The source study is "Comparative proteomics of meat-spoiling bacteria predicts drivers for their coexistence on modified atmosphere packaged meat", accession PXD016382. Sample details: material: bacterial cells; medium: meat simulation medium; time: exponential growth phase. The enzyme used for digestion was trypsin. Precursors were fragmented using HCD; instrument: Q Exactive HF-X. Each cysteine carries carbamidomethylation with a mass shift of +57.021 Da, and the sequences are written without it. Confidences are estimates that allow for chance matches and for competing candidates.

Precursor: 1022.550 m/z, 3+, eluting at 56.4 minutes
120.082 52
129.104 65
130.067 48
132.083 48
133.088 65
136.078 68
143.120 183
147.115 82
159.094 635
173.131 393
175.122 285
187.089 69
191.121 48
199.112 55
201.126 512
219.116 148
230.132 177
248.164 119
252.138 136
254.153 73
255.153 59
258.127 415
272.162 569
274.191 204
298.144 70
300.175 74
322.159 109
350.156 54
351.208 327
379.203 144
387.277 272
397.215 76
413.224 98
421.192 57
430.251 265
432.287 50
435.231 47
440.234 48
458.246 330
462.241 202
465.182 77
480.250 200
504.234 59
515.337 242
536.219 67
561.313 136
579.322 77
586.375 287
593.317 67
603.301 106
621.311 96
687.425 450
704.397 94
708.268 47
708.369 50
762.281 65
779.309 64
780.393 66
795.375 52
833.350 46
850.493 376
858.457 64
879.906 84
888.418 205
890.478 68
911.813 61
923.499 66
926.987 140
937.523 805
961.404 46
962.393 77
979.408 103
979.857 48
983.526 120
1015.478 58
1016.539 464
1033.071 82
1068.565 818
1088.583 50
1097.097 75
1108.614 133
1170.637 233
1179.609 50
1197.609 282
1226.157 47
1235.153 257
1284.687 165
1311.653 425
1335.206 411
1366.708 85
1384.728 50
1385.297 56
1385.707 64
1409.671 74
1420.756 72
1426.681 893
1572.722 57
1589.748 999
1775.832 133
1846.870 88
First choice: EPAVTVEFQVLHAQEVEAELREEAITK [99%]
Modifications: none
Theoretical neutral mass: 3064.5717 Da
Share of listed intensity explained: 22%
Bonds covered: 13 of 26
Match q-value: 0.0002
From protein: DUF1269 domain-containing protein (BTBSAS_230019, A0A1D2KAT2)
Position in protein: 140-166
Measured neutral mass: 3064.628 Da
Order not shown by the fragments: E1-A3, A13-E23, A24-I25
Annotated peaks:
mz,ion
120.08,imm(F)
129.10,y1-18
147.12,y1
199.11,a2
248.16,y2
272.16,y5-18(2+)
298.14,b3
379.20,b4-18
397.22,b4
432.29,y4
480.25,b5-18
579.32,b6-18
708.37,b7-18
858.46,y15(2+)
923.50,y24(3+)
926.99,y16(2+)
983.53,y17(2+)
1016.54,prec-18(3+)
1033.07,y18(2+)
1088.58,y19-17(2+)
1097.10,y19(2+)
1170.64,y20(2+)
1226.16,y21-18(2+)
1235.15,y21(2+)
1284.69,y22(2+)
1335.21,y23(2+)